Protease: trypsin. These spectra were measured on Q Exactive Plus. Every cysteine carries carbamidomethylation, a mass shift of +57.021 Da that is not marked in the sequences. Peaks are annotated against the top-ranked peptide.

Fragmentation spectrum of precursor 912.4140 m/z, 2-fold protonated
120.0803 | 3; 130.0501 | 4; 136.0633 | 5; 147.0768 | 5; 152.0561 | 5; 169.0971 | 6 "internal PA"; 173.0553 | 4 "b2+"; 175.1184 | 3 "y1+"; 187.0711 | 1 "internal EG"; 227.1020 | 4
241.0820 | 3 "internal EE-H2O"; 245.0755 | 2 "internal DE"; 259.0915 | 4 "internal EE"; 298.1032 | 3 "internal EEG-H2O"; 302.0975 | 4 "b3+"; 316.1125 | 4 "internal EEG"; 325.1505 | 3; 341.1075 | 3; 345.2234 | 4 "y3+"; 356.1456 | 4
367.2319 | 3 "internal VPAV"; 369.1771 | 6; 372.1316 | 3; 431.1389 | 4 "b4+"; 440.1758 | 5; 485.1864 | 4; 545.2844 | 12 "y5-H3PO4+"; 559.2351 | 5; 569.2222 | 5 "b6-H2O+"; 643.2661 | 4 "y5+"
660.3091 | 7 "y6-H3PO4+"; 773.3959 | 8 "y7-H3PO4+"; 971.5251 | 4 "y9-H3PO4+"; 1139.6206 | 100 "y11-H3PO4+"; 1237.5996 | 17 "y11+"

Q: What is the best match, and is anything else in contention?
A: GDEEGVPAVVIDMS(+79.97)GLR
Assignment confidence: 0.99

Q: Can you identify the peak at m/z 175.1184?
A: That's y1+ at m/z 175.1184, in other words the last residue (R), charge 1+.